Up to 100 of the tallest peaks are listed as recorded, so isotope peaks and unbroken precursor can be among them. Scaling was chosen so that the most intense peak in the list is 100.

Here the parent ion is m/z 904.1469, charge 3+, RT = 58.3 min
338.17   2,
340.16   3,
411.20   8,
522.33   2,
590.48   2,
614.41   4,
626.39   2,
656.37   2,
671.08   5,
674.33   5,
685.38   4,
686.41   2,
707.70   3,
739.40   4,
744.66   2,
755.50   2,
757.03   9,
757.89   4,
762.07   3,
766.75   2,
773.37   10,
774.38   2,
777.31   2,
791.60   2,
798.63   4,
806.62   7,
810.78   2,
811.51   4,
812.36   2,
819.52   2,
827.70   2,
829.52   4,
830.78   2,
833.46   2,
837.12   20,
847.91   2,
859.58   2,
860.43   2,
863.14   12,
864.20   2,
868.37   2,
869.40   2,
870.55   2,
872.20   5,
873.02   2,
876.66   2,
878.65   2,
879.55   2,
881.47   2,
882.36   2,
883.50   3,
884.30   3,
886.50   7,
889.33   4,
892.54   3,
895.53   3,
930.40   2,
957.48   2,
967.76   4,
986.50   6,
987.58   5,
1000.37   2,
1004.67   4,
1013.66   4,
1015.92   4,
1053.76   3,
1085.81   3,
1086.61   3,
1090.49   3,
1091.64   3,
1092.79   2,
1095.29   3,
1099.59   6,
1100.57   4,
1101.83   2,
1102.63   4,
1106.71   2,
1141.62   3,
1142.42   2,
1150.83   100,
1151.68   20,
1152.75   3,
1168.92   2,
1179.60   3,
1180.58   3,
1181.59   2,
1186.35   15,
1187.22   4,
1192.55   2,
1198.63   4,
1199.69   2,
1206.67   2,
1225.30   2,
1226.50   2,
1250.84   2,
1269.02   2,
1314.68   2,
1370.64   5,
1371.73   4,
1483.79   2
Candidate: TTHAPPGDTLVHLGDVLSTLYFISR - 99%
Modifications: none | Chemical formula: C123H192N32O37 | Monoisotopic mass: 2709.4126 Da | Mass error: +2.3 ppm | Explained intensity: 53% | Bond coverage: 14 of 24 | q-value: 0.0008
What each peak is: 1150.83 (y21^2+) | 837.12 (y23^3+) | 1186.35 (y22^2+) | 863.14 (b17^2+) | 773.37 (b22-H2O^3+) | 757.03 (b15^2+) | 411.20 (b4) | 986.50 (y8) | 1099.59 (y9) | 1370.64 (y12) | 614.41 (b12^2+) | 1013.66 (b20^2+) | 1100.57 (y9 M+1) | 1198.63 (y10) | 685.38 (y5) | 1371.73 (y12 M+1) | 967.76 (y17^2+) | 1053.76 (y19^2+) | 1090.49 (b11) | 340.16 (b3) | 1091.64 (b11 M+1) | 777.31 (b8) | 522.33 (y4) | 1225.30 (b23^2+) | 1483.79 (y13) | 1199.69 (y10 M+1)

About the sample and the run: Conditions of this sample: run type: standard; material: synthetic tryptic peptide pool. How were the spectra acquired? On Orbitrap Fusion ETD, using CID. Expect fragment mass errors of up to 0.5 m/z. Origin: chemical peptide synthesis.